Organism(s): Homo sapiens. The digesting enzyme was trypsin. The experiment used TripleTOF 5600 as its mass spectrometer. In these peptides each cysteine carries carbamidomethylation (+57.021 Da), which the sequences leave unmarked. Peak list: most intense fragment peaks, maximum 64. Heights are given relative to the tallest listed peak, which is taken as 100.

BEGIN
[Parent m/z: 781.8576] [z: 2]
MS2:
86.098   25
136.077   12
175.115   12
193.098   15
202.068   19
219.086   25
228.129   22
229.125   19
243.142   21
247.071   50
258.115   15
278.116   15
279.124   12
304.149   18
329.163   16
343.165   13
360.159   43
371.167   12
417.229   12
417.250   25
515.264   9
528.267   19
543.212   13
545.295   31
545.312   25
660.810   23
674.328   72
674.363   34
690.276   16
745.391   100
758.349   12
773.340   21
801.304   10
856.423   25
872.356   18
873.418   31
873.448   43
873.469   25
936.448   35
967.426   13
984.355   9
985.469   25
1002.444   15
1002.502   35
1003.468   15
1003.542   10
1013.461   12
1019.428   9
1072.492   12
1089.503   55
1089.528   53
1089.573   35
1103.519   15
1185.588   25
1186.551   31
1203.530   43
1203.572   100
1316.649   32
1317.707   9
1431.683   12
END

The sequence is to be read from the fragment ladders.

For precursor m/z 781.8576 and charge 2+: neutral mass 1561.701 Da.

y series, C-terminal end first, starting from the mass of water plus a proton (19.018):
y(n) 417.250: +398.232 = an unread stretch
y(n) 545.312: +128.062 = Q
y(n) 674.363: +129.051 = E
y(n) 745.391: +71.028 = A
y(n) 873.448: +128.057 = Q
y(n) 1002.502: +129.054 = E
y(n) 1089.528: +87.026 = S
y(n) 1203.572: +114.044 = N
y(n) 1316.649: +113.077 = L/I
y(n) 1431.683: +115.034 = D
The whole peptide (MH+) lies 131.02 above the last y ion, matching M

Reading the b ions from the N-terminus, with a proton (1.007) as the start:
b2 247.071: +246.064 = a gap that fits D + M (order open)
b3 360.159: +113.088 = L/I
b(n) 690.276: +330.117 = an unread stretch

Reading, N- to C-terminus: MDLNSEQAEQ[gap 398.232] (unresolved stretches are given as masses). L is written for L/I.

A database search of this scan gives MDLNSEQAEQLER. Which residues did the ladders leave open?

398.232: LER, 398.228 by calculation
Whole peptide: calculated 1561.704 Da, measured 1561.701.

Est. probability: 0.99
Assignments: 417.250: y3, 545.312: y4, 674.363: y5, 745.391: y6, 873.448: y7, 1002.502: y8, 1089.528: y9, 1203.572: y10, 1316.649: y11, 1431.683: y12, 247.071: b2, 360.159: b3, 690.276: b6, 856.423: y7-NH3, 985.469: y8-NH3, 1072.492: y9-NH3, 1186.551: y10-NH3, 801.304: b7-NH3, 872.356: b8-NH3, 219.086: a2, 773.340: precursor-NH3 2+, 343.165: int. DLN, 86.098: imm. L/I